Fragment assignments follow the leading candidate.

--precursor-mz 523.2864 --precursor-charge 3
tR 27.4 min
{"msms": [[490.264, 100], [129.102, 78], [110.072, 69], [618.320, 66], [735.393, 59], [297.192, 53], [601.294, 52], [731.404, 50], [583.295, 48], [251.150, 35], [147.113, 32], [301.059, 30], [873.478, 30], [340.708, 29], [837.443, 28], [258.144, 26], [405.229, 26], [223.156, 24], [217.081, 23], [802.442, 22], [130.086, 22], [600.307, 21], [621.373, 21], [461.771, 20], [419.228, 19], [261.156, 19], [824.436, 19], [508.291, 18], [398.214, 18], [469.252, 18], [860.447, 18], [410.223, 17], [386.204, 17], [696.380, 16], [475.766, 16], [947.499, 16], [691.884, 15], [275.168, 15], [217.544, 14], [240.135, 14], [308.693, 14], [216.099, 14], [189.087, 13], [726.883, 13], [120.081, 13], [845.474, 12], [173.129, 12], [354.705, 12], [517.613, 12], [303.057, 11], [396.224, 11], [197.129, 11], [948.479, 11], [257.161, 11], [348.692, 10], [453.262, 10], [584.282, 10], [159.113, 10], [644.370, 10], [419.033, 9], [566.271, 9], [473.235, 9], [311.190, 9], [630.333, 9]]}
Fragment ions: 490.264 -> y4 | 129.102 -> y1-H2O | 110.072 -> immonium H | 618.320 -> y5 | 601.294 -> y5-NH3 | 731.404 -> y6 | 251.150 -> b2 | 147.113 -> y1 | 837.443 -> b7 | 258.144 -> y2-NH3 | 223.156 -> a2 | 217.081 -> int SE | 130.086 -> y1-NH3 | 600.307 -> y5-H2O | 621.373 -> b5 | 419.228 -> b7++ | 508.291 -> b4 | 860.447 -> y7 | 410.223 -> b7-H2O++ | 386.204 -> y3-NH3 | 475.766 -> b8++ | 275.168 -> y2 | 216.099 -> int QS | 189.087 -> int SE-CO | 354.705 -> b6++ | 517.613 -> precursor-NH3+++ | 257.161 -> y2-H2O | 473.235 -> y4-NH3 | 311.190 -> b5++
Matches:
  HLKEISELQSQQK: 0.99
PTMs: none
Molecular formula: C67H114N20O23
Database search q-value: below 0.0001
Order not shown by the fragments: H1-L2, K3-E4, S10-Q11

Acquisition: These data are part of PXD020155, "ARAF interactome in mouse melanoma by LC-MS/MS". Organism: Mus musculus. Conditions of this sample: strain: NRAS-mutated mouse melanoma cells; material: cultured melanoma cells; medium: HAM F-12 with 10% fetal bovine serum; extract: anti-ARAF immunoprecipitation, on-bead tryptic digest. Protease used: trypsin. The mass spectrometer used was Q Exactive HF-X, with HCD as the fragmentation method.